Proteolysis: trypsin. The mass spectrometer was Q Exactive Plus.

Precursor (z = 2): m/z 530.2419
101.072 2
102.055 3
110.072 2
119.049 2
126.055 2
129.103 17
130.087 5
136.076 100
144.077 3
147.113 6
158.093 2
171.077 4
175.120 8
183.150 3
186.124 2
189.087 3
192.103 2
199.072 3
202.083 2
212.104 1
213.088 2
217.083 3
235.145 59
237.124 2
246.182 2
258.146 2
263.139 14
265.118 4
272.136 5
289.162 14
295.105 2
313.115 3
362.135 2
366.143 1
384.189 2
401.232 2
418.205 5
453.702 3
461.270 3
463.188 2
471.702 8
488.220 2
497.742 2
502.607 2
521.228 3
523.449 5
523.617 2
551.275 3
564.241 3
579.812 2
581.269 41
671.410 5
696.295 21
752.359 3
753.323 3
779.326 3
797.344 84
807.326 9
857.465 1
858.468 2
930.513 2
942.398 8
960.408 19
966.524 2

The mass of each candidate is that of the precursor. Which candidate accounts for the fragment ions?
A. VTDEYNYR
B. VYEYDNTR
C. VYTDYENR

C, peptide VYTDYENR. Tally of matched b and y ions: 2 for A, 4 for B and 8 for C.

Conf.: almost certain, 99%
Peak assignments: 102.055: Imm-E | 136.076: Imm-Y | 158.093: y1-NH3+ | 175.120: y1+ | 189.087: int(TD-CO) | 199.072: int(TD-H2O) | 217.083: int(TD) | 235.145: a2+ | 237.124: int(YT-CO) | 263.139: b2+ | 265.118: int(YT) | 272.136: y2-NH3+ | 289.162: y2+ | 418.205: y3+ | 471.702: y7-H2O++ | 564.241: y4-NH3+ | 581.269: y4+ | 696.295: y5+ | 779.326: y6-H2O+ | 797.344: y6+ | 942.398: y7-H2O+ | 960.408: y7+